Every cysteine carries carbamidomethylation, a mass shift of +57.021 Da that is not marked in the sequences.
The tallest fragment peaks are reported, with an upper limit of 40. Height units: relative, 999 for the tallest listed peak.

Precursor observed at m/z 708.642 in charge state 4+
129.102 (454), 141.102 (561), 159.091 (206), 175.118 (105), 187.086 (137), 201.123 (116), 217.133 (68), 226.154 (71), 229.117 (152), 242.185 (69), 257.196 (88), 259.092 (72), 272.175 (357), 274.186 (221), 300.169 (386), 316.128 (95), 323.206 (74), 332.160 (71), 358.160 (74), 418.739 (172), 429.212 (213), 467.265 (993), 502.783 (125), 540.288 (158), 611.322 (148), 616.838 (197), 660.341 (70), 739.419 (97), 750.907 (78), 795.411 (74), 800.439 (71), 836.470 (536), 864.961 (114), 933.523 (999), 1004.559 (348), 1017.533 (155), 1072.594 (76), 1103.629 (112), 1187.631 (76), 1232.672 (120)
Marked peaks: [(175.118, "y(1)+ +R"), (274.186, "y(2)+ +V"), (540.288, "y(4)+ +HE"), (611.322, "y(5)+ +A"), (739.419, "y(6)+ +K"), (836.470, "y(7)+ +P"), (418.739, "y(7)++"), (933.523, "y(8)+ +P"), (467.265, "y(8)++"), (1004.559, "y(9)+ +A"), (502.783, "y(9)++"), (1103.629, "y(10)+ +V"), (1232.672, "y(11)+ +E"), (616.838, "y(11)++"), (795.411, "y(14)++ +EEV"), (1017.533, "y(18)++"), (300.169, "b(2)+ +LW"), (429.212, "b(3)+ +E"), (750.907, "b(12)++"), (800.439, "b(13)++ +V"), (864.961, "b(14)++ +E"), (272.175, "a(2)+"), (201.123, "int. SI"), (226.154, "int. KP"), (229.117, "int. EV"), (242.185, "int. LK"), (257.196, "int. KK"), (259.092, "int. EE"), (316.128, "int. WE"), (323.206, "int. PPK"), (332.160, "int. PFS"), (358.160, "int. EEV"), (660.341, "int. PPKAHE"), (159.091, "Imm-W")]
Best hit: LWELKKPFSIEEVEVAPPKAHEVR
Match confidence: 99%
Could also be: none found
Modifications: none | Monoisotopic mass: 2830.5382 Da | Bonds covered: 15 of 23 | Observed mass: 2830.539 Da

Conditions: Biological source: Homo sapiens. Experimental condition: clinical group: histologically normal; time: fetal; material: liver; extract: basic reversed-phase peptide fractionation; method: basic reversed-phase fractionation, LTQ Orbitrap Elite; fraction: 02. Ion dissociation was performed by HCD.